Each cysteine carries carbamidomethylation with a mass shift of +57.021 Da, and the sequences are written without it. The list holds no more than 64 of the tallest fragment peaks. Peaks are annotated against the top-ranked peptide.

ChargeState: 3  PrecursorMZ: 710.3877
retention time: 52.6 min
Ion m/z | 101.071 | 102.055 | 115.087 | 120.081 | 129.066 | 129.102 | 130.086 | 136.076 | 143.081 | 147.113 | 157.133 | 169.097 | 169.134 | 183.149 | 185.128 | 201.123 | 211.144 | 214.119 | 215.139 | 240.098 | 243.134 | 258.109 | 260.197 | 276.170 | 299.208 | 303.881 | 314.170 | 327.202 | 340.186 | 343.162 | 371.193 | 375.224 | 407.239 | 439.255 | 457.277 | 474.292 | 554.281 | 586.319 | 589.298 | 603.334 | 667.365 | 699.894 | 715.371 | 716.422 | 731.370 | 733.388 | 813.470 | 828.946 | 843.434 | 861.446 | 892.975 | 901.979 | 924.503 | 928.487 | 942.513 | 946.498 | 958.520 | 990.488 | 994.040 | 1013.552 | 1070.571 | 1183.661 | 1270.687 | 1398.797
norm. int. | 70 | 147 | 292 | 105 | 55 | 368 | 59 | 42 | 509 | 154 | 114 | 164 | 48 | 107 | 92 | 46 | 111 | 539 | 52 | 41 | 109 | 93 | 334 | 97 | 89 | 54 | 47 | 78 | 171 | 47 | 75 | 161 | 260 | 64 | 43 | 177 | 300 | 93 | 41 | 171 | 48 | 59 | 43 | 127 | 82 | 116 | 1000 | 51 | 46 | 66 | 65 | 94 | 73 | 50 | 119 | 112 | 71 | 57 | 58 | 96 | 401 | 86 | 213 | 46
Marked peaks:
  101.071 immonium Q
  102.055 immonium E
  115.087 a2
  120.081 immonium F
  129.066 int(GA)
  129.102 y1-H2O
  130.086 y1-NH3
  143.081 b2
  147.113 y1
  157.133 int(AL-CO)
  183.149 int(PL-CO)
  185.128 int(AL)
  201.123 int(SL)
  211.144 int(PL)
  214.119 b3
  215.139 int(LE-CO)
  240.098 int(EQ-H2O)
  243.134 int(LE)
  258.109 int(EQ)
  260.197 y2
  276.170 int(FK)
  299.208 a4
  314.170 int(ALE)
  327.202 b4
  340.186 int(EPL)
  371.193 int(LEQ)
  375.224 y3
  407.239 y7 2+
  439.255 int(PLEV)
  474.292 y4
  554.281 int(PLEVD)
  603.334 y5
  667.365 int(PLEVDL)
  699.894 y13 2+
  716.422 y6
  731.370 b7
  813.470 y7
  828.946 y15-NH3 2+
  892.975 y16-H2O 2+
  901.979 y16 2+
  924.503 y8-H2O
  928.487 b9-H2O
  942.513 y8
  946.498 b9
  958.520 y17 2+
  994.040 y18 2+
  1013.552 y9
  1070.571 y10
  1183.661 y11
  1270.687 y12
First choice: AAALEQFKSLGAEPLEVDLK (prob. 99%)
Monoisotopic mass: 2128.1416 Da; Share of listed intensity explained: 90%; Backbone bonds with an ion: 16 of 19; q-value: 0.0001; Protein match: NAD(P) transhydrogenase, mitochondrial (NNT, Q13423); Position in protein: 260-279; Organism: Homo sapiens; Residues whose order the peaks leave open: E5-F7

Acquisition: The sample originates from Homo sapiens. Experimental condition: material: right atrium biopsy; clinical group: mitral valve regurgitation; fraction: 8. Enzymatic digestion was performed using trypsin. The fragmentation method was HCD, and the measurements were made on Q Exactive.